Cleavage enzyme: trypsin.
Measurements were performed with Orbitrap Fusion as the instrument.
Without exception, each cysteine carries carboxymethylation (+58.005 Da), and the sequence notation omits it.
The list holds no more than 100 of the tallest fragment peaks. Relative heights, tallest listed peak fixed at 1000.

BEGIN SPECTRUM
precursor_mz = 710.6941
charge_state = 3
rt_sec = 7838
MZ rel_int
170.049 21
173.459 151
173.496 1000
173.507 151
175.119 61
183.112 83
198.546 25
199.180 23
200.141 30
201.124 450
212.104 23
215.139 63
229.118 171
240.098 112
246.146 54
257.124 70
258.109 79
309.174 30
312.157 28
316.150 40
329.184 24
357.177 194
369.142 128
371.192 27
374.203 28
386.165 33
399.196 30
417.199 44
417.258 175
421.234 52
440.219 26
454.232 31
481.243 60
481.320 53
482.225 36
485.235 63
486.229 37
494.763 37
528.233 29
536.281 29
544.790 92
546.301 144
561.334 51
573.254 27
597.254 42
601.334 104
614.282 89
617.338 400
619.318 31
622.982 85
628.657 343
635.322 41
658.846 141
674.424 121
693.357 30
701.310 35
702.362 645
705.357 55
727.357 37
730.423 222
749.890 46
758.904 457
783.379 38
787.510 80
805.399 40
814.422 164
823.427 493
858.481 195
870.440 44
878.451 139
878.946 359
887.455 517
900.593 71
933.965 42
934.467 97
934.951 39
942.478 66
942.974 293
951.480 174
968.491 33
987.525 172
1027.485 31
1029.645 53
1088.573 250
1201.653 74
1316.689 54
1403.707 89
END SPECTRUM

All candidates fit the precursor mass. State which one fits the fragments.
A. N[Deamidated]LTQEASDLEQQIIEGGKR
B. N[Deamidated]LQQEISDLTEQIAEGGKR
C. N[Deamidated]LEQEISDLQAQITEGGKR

B fits best. Compare the matched b and y ions: 5 for A, 25 for B and 6 for C.

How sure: 0.95
Annotation: y1 at 175.119, a2 at 201.124, int LT at 215.139, b2 at 229.118, int QE-H2O at 240.098, int QQ at 257.124, int QE at 258.109, y6++ at 309.174, int ISD at 316.150, a3 at 329.184, b3 at 357.177, int QEI at 371.192, int SDLT at 417.199, y4 at 417.258, y8-NH3++ at 421.234, b4 at 485.235, y10-NH3++ at 536.281, y10++ at 544.790, y5 at 546.301, b5-NH3 at 597.254, y11++ at 601.334, b5 at 614.282, y6 at 617.338, y12++ at 658.846, y13-H2O++ at 693.357, y13++ at 702.362, b6 at 727.357, y7 at 730.423, y14-H2O++ at 749.890, y14++ at 758.904, y15-H2O++ at 814.422, y15++ at 823.427, y8 at 858.481, y16-H2O++ at 878.451, y16-NH3++ at 878.946, y16++ at 887.455, y17-H2O++ at 942.478, y17-NH3++ at 942.974, y17++ at 951.480, y9 at 987.525, y10 at 1088.573, y11 at 1201.653, y12 at 1316.689, y13 at 1403.707